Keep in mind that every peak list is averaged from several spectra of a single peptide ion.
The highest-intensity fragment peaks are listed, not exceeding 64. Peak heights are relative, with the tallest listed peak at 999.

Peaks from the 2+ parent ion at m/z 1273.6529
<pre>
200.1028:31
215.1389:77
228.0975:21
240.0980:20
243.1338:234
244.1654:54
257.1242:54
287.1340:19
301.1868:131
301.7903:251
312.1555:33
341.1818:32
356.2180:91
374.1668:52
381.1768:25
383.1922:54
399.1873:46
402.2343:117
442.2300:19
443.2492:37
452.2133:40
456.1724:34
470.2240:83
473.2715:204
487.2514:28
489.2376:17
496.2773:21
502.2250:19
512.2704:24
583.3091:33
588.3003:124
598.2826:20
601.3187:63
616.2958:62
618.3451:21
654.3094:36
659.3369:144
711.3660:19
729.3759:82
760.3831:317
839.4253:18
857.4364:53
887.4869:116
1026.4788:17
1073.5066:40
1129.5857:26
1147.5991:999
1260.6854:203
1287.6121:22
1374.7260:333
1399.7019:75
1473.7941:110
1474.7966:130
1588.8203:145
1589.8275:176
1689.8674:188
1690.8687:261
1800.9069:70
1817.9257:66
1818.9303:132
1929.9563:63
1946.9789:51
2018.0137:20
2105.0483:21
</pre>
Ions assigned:
y11+: 1147.5991
y13+: 1374.7260
y8+: 760.3831
y16+ isotope: 1690.8687
b2+: 243.1338
y5+: 473.2715
y12+: 1260.6854
y16+: 1689.8674
y15+ isotope: 1589.8275
y15+: 1588.8203
y7+: 659.3369
y17+ isotope: 1818.9303
y3+: 301.1868
y14+ isotope: 1474.7966
y6+: 588.3003
y4+: 402.2343
y9+: 887.4869
y14+: 1473.7941
b3+: 356.2180
b7+: 729.3759
a2+: 215.1389
b13+: 1399.7019
y17-NH3+: 1800.9069
y17+: 1817.9257
b6+: 601.3187
y2+: 244.1654
int(QQ): 257.1242
b8+: 857.4364
int(SSAQ): 374.1668
b10+: 1073.5066
b4+: 443.2492
b6-H2O+: 583.3091
int(AQ): 200.1028
y11-H2O+: 1129.5857
b5-H2O+: 512.2704
int(SAQ): 287.1340
b7-H2O+: 711.3660
int(DVNL): 442.2300
b8-H2O+: 839.4253
Interpretation: IELSSAQQTDVNLPYI(me)TADATGPK
Est. probability: 99%
Elemental formula: C111H180N28O40 | Share of listed intensity explained: 83% | Protein: Chaperone protein DnaK (dnaK, P0A6Y8) | Taxon: Escherichia coli

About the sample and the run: The sample is from Escherichia coli. Fragment ions were generated by HCD.